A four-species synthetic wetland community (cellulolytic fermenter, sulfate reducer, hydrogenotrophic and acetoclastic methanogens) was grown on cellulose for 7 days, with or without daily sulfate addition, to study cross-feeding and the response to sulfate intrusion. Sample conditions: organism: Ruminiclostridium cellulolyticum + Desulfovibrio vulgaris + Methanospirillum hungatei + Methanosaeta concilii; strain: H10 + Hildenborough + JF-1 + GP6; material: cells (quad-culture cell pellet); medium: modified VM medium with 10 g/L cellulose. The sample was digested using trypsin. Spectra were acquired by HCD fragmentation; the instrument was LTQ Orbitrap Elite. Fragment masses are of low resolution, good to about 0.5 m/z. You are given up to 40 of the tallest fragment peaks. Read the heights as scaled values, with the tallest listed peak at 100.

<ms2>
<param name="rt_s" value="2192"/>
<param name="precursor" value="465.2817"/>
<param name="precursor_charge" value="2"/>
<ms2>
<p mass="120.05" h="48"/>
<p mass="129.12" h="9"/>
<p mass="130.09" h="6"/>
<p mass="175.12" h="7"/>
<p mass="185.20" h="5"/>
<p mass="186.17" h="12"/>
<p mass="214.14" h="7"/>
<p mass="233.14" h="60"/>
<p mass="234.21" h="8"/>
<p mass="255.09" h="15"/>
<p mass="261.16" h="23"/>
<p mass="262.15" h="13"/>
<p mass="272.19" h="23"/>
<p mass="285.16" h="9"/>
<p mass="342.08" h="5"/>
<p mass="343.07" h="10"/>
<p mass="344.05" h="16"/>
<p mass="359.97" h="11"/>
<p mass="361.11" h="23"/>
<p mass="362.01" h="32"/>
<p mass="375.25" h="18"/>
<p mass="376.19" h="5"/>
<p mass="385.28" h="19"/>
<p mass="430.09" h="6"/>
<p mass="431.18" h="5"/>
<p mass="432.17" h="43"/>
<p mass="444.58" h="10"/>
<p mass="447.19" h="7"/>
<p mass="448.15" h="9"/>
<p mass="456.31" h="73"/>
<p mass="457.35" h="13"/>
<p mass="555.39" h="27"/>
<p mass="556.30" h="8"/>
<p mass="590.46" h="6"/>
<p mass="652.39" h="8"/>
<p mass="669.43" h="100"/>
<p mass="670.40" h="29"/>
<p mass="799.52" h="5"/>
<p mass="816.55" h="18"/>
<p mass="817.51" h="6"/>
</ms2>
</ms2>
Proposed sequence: LFNVAIPR, probability 0.99
Modifications: none | Theoretical neutral mass: 928.5494 Da | Precursor error: -0.6 ppm | Explained intensity: 56% | Backbone bonds with an ion: 6 of 7 | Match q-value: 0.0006 | Source protein: Large ribosomal subunit protein uL5 (rplE, B8I7Z1) | Position in protein: 103-110 | Observed mass: 928.549 Da
Annotated peaks: 120.05 -> immonium F, 175.12 -> y1, 233.14 -> a2, 255.09 -> y2-NH3, 261.16 -> b2, 272.19 -> y2, 375.25 -> b3, 376.19 -> b3 13C, 385.28 -> y3, 555.39 -> y5, 556.30 -> y5 13C, 652.39 -> y6-NH3, 669.43 -> y6, 670.40 -> y6 13C, 799.52 -> y7-NH3, 816.55 -> y7, 817.51 -> y7 13C